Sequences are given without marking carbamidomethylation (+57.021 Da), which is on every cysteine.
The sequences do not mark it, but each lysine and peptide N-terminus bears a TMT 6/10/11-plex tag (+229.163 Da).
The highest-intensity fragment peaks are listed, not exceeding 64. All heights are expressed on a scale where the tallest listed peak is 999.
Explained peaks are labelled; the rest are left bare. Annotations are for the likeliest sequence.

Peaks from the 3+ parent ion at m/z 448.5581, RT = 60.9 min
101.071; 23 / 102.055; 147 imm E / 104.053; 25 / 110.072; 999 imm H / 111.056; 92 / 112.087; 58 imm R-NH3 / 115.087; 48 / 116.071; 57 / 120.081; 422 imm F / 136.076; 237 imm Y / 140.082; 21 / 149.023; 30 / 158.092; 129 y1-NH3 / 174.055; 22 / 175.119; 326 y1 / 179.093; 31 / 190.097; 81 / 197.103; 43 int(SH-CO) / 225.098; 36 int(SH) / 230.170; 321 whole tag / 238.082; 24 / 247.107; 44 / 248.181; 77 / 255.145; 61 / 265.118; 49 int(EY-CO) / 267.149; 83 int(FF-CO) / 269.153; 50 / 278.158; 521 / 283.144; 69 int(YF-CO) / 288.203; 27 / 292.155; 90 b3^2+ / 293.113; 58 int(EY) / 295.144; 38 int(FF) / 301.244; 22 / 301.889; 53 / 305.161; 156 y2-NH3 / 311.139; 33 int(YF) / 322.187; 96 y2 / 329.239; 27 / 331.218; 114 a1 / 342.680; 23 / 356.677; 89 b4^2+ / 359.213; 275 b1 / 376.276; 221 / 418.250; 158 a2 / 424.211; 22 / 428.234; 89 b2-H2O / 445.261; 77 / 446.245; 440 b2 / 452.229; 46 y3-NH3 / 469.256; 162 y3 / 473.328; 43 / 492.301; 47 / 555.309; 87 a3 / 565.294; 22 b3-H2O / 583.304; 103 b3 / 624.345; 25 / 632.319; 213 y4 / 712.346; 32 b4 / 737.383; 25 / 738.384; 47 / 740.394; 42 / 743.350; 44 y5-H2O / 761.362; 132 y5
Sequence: ESHEYFFR (0.99)
Modified residues: only the fixed ones; Molecular formula: C60[13C]4H87N14[15N]O17; Calculated monoisotopic mass: 1342.6509 Da; Precursor error: +1.2 ppm; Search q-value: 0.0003; Protein match: Titin (Ttn, A2ASS6); Residues: 28228-28235; Neutral mass: 1342.652 Da; Order not shown by the fragments: none

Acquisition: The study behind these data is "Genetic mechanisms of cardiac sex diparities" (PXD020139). The sample was prepared from Mus musculus. The study examines sex differences in mouse heart proteomes across the genetically diverse Collaborative Cross founder strains, in four core genotypes mice separating hormonal from chromosomal effects, and in embryonic day 9.5 hearts. Adult hearts were quantified with TMT 10-plex sets mixing sexes and strains or genotypes; embryonic hearts were analysed label-free. Sample details: material: heart; mixed conditions: sexes and strains or genotypes in one TMT set; fraction: 3. The sample was digested using trypsin. Instrument: Q Exactive HF (fragmentation by HCD).